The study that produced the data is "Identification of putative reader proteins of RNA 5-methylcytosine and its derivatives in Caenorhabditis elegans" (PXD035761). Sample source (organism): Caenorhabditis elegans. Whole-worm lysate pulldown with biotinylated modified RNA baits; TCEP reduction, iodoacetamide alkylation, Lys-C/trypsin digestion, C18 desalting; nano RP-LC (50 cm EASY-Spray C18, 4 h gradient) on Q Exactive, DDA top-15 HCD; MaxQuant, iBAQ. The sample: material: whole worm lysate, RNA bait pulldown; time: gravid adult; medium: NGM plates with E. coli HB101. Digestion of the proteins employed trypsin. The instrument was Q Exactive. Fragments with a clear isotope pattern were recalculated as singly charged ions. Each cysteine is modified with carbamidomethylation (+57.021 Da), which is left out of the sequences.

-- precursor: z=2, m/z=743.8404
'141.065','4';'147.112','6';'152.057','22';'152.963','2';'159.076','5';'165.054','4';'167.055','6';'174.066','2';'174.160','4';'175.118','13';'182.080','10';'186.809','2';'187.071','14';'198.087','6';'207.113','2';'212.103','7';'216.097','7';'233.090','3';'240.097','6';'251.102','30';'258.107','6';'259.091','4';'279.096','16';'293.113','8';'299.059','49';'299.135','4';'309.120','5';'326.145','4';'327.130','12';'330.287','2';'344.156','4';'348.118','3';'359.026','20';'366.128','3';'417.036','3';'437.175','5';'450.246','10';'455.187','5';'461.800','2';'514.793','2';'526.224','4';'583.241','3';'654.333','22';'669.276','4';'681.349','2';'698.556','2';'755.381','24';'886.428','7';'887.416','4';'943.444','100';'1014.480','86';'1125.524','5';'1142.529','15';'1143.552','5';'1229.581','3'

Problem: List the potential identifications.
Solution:
  EGASQAGMTGFGAFR - 99%

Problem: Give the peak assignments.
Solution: y9+ 943.444 | y10+ 1014.480 | y7+ 755.381 | y6+ 654.333 | y11+ 1142.529 | b2+ 187.071 | y1+ 175.118 | b4-H2O+ 327.130 | y4+ 450.246 | internal SQ 216.097 | y8+ 886.428 | internal SQ-H2O 198.087 | b3-H2O+ 240.097 | b3+ 258.107 | a2+ 159.076 | y11-NH3+ 1125.524 | b5-H2O+ 455.187 | b6-H2O+ 526.224 | internal GASQ 344.156 | y12+ 1229.581 | b7-H2O+ 583.241